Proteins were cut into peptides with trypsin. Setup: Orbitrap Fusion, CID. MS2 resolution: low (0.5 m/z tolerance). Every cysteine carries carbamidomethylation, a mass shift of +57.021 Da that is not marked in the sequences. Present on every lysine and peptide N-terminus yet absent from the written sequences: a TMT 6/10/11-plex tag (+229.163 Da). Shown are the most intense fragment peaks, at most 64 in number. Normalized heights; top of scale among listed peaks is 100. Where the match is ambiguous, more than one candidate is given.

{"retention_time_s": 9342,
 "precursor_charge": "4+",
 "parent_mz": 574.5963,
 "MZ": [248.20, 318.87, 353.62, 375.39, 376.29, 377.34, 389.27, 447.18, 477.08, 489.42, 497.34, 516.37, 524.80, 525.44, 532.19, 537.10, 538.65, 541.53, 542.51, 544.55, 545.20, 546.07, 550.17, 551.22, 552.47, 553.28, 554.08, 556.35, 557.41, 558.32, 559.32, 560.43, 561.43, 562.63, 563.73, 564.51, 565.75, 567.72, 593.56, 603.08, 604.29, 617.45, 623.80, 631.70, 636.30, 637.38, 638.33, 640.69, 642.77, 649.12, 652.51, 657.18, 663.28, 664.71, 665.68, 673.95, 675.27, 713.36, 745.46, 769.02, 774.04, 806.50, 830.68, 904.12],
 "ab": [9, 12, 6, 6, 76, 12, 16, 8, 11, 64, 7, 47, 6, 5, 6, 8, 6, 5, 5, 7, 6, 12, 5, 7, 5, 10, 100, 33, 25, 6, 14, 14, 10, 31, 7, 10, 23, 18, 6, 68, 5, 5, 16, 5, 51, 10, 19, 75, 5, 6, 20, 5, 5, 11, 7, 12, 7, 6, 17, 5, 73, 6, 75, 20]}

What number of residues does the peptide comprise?
Peptide length = 17 residues.

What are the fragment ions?
* 376.29 = y1 +K
* 489.42 = y2 +I
* 636.30 = y3 +F
* 318.87 = y3 2+
* 806.50 = y5 +GI
* 593.56 = b3 +HLL
* 389.27 = b5 2+ +LA
* 623.80 = b10 2+
* 652.51 = b11 2+ +G
* 745.46 = b12 2+ +W
* 774.04 = b13 2+ +G
* 830.68 = b14 2+ +I
* 904.12 = b15 2+ +F
* 377.34 = y1 isotope
* 637.38 = y3 isotope

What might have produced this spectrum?
HLLLAPSDVAGWGIFIK - 99%

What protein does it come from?
Histone-lysine N-methyltransferase EZH2 (EZH2, Q15910), residues 613 to 629.